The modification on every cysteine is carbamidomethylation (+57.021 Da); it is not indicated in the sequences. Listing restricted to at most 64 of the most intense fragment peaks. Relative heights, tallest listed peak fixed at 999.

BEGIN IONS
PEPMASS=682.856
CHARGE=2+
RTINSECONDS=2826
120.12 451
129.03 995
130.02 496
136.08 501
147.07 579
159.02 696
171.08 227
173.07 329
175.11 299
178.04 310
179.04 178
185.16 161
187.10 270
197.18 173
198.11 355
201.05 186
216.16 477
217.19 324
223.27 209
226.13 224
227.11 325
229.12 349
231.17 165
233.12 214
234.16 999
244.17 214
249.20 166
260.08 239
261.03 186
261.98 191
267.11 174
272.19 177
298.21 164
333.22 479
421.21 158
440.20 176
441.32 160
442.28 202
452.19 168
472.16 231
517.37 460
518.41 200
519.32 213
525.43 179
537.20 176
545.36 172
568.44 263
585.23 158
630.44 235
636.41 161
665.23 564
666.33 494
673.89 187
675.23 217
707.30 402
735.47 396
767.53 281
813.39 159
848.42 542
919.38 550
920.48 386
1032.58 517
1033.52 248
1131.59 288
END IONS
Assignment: (pyro)-QELDEHIAIVSK
Probability correct: 99%
Modifications: cyclisation to pyroglutamate on the N-terminus
Elemental formula: C60H97N15O21
Theoretical neutral mass: 1363.6983 Da
Explained intensity: 38%
Cleavages seen: 7 of 11
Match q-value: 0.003
Protein match: Probable helicase senataxin (Setx, A2AKX3)
Location: 2086-2097
Species: Mus musculus
Interpreted peaks: 129.03 [y1-H2O]; 147.07 [y1]; 234.16 [y2]; 333.22 [y3]; 452.19 [b4-NH3]; 517.37 [y5]; 518.41 [y5 isotope]; 630.44 [y6]; 673.89 [prec-H2O 2+]; 735.47 [b6]; 767.53 [y7]; 848.42 [b7]; 919.38 [b8]; 920.48 [b8 isotope]; 1032.58 [b9]; 1033.52 [b9 isotope]; 1131.59 [b10]

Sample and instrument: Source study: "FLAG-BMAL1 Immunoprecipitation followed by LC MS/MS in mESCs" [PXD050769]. The sample was taken from Mus musculus. Experimental condition: strain: embryonic stem cells; material: nuclear extract; genotype: FLAG-BMAL1 expressing; treatment: anti-FLAG immunoprecipitation; extract: anti-FLAG pull-down, on-bead tryptic digest. Digestion enzyme: trypsin. Measured on LTQ Orbitrap (HCD). Fragment masses are of low resolution, good to about 0.5 m/z.